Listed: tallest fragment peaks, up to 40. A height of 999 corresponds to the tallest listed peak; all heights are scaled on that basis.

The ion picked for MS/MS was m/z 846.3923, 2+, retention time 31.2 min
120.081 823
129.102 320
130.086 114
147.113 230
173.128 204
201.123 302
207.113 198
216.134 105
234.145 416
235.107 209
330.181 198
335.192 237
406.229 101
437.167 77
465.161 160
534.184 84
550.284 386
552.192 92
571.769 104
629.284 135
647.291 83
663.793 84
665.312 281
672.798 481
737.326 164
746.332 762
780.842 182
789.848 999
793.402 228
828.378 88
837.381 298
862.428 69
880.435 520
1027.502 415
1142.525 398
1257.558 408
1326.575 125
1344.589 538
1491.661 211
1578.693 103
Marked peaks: 147.113 -> y1; 234.145 -> y2; 335.192 -> y3; 406.229 -> y4; 550.284 -> y6; 665.312 -> y7; 793.402 -> y8; 880.435 -> y9; 1027.502 -> y10; 1142.525 -> y11; 571.769 -> y11(2+); 1257.558 -> y12; 629.284 -> y12(2+); 1344.589 -> y13; 672.798 -> y13(2+); 1491.661 -> y14; 746.332 -> y14(2+); 1578.693 -> y15; 789.848 -> y15(2+); 201.123 -> b2; 129.102 -> y1-18; 130.086 -> y1-17; 216.134 -> y2-18; 862.428 -> y9-18; 1326.575 -> y13-18; 663.793 -> y13-18(2+); 737.326 -> y14-18(2+); 780.842 -> y15-18(2+); 330.181 -> b3-18; 173.128 -> a2; 837.381 -> precursor-18(2+); 207.113 -> int(SF-28); 235.107 -> int(SF); 437.167 -> int(SFSD); 465.161 -> int(FSDD); 120.081 -> imm. F
Likeliest peptide: ISFSDDFSKN(deam)GSATSK - 99%
PTMs: deamidation on N10 | Chemical formula: C72H110N18O29 | Theoretical neutral mass: 1690.7686 Da | Precursor error: +0.8 ppm | Intensity explained: 97% | Cleavages seen: 14 of 15 | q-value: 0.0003 | From protein: Reticulon-4 (RTN4, Q9NQC3) | Protein positions: 932-947 | Neutral mass: 1690.770 Da | Stretches of unproven order: G11-S12

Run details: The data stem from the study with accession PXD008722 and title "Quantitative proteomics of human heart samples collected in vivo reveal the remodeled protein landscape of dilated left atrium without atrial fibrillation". The sample was sourced from Homo sapiens. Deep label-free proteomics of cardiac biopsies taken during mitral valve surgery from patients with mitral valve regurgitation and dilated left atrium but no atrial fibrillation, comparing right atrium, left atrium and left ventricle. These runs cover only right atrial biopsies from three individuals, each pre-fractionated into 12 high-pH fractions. Experimental condition: material: right atrium biopsy; clinical group: mitral valve regurgitation; fraction: 5. Proteolytic enzyme: trypsin. Instrument used: Q Exactive. Fragmentation used: HCD.